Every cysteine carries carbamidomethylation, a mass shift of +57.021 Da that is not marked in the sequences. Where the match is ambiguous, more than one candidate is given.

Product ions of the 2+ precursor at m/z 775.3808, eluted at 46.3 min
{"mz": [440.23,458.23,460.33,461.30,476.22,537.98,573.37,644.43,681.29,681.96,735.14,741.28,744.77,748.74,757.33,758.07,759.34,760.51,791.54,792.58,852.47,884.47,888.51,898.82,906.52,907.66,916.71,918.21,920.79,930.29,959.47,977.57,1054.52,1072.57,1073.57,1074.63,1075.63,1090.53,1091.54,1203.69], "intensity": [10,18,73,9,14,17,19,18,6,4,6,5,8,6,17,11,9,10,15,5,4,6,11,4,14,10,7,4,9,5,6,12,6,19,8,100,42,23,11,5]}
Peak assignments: {"y10": 1074.63, "y4": 460.33, "y10 iso1": 1075.63, "b11": 1090.53, "y5 or b6": 573.37, "b11-H2O": 1072.57, "y6": 644.43, "b5-H2O": 458.23, "y10++": 537.98, "y7": 791.54, "b5": 476.22, "y8": 906.52, "y9": 977.57, "y8-H2O or b9-H2O": 888.51, "b11 iso1": 1091.54, "y8 iso1": 907.66, "b8": 759.34, "y4 iso1": 461.30, "b11-H2O iso1": 1073.57, "y7 iso1": 792.58, "y11": 1203.69, "b8-H2O": 741.28}
ID: TSGTEPADFALPSSR(me) - near certain, 99%
Molecular formula: C66H104N18O25
Precursor error: +3.3 ppm
Share of listed intensity explained: 78%
Backbone bonds with an ion: 7 of 14
Species: Homo sapiens
Measured neutral mass: 1548.747 Da
Order not shown by the fragments: T1-T4, A10-L11, P12-R15

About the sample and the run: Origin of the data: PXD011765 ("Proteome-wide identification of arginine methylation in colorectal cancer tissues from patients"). Origin (species): Homo sapiens. Recorded for this sample: material: colon tumour tissue, pooled from 10 patients; clinical group: colorectal cancer stage II and III. The proteins were cleaved with trypsin. The instrument was LTQ Orbitrap Velos, and the fragmentation method was CID. Expect fragment mass errors of up to 0.5 m/z.